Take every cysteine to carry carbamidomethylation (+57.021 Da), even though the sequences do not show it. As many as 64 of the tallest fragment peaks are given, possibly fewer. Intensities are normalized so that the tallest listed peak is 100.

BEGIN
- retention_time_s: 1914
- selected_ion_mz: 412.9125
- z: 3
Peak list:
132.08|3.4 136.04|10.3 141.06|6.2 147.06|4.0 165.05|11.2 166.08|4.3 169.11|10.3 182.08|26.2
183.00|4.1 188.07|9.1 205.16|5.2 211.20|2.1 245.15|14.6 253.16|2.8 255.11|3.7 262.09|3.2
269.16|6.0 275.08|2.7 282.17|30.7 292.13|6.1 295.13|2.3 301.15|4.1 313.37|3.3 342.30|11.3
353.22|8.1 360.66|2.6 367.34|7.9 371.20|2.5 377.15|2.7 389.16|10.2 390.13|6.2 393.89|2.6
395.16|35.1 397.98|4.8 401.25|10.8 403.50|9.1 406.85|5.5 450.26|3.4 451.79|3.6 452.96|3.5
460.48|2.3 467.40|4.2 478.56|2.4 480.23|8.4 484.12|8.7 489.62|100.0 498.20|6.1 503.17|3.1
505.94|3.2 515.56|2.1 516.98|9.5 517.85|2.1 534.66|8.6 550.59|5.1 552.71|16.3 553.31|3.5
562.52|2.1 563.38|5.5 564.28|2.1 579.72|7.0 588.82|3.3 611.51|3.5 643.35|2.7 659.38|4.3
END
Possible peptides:
  RLEVLHKGVW (very strong, 99%)
Chemical formula: C58H93N17O13
Monoisotopic mass: 1235.7139 Da
Cleavages seen: 4 of 9
Observed mass: 1235.716 Da
Residues the ladder does not order: R1-L2, E3-L5, K7-V9
Ion assignments: 489.62 -> y4 | 245.15 -> y4 2+ | 136.04 -> b2 2+ | 516.98 -> b9 2+ | 484.12 -> y8 2+ | 480.23 -> b4-H2O | 205.16 -> y1 | 611.51 -> b5 | 371.20 -> a3

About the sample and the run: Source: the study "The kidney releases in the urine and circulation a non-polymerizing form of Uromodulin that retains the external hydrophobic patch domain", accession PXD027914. Sample origin: Homo sapiens. The sample: method: Orbitrap Fusion Lumos, chymotrypsin digest, CID. Proteins were cut into peptides with chymotrypsin. Fragment ions were generated by CID. MS2 resolution: low (0.5 m/z tolerance).